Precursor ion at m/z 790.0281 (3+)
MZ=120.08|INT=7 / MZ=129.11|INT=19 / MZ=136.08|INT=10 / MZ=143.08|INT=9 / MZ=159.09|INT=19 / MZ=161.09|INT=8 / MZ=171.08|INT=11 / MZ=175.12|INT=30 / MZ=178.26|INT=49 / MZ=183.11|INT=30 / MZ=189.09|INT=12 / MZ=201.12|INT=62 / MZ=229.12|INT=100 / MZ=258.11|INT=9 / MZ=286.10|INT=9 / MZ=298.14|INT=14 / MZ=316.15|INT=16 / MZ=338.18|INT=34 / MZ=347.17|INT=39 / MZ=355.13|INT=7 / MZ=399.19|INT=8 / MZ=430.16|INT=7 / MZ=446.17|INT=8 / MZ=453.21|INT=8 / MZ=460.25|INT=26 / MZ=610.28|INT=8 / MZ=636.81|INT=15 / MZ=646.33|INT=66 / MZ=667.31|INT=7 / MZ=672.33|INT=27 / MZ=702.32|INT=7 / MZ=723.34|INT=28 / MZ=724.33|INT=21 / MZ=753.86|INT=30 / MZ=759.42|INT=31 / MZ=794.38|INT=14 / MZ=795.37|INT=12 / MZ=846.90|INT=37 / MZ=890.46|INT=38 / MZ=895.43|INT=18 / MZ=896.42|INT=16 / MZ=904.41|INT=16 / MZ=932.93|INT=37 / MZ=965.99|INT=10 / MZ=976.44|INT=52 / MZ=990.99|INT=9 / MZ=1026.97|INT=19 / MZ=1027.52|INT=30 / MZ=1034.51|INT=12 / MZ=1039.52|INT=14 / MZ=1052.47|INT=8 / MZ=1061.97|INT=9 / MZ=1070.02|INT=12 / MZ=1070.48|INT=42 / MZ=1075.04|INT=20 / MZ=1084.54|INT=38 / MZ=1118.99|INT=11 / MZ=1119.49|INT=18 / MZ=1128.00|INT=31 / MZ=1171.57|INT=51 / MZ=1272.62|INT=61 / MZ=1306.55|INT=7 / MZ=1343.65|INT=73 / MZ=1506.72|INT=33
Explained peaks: y1 +R = 175.12 | y3 +GD = 347.17 | y4 +I = 460.25 | y5 +W = 646.33 | y6 +I = 759.42 | y7 +M = 890.46 | y8 +H = 1027.52 | y9 +G = 1084.54 | y10 +S = 1171.57 | y11 +T = 1272.62 | y11^2 = 636.81 | y12 +A = 1343.65 | y12^2 = 672.33 | y13 +Y = 1506.72 | y13^2 = 753.86 | y14^2 +W = 846.90 | y15^2 +D = 904.41 | y16^2 +G = 932.93 | y17^2 +S = 976.44 | y18^2 +T = 1026.97 | y19^2 +S = 1070.48 | y20^2 +D = 1128.00 | b2 +ID = 229.12 | b3 +S = 316.15 | y19-NH3^2 = 1061.97 | y20-H2O^2 = 1118.99 | y20-NH3^2 = 1119.49 | b3-H2O = 298.14 | b4-H2O = 399.19 | a2 = 201.12 | internal-ST-CO = 161.09 | internal-ST-H2O = 171.08 | internal-ST = 189.09 | internal-SGDW = 446.17 | imm Y = 136.08 | imm W = 159.09
Proposed peptides:
1. IDSTSGDWYATSGHMIWIGDR	0.99
Modified residues: none; Calculated monoisotopic mass: 2367.0590 Da; Share of listed intensity explained: 73%; Order taken from the database: G19-D20

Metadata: The specimen is from Rhizobium etli CFN 42. Conditions of this sample: strain: CFN42; material: free-living cells; setting: free-living culture; time: 6 h growth; medium: minimal medium with ammonium chloride and succinate. Digestion: trypsin. Tandem mass spectra were obtained on LTQ by means of HCD fragmentation.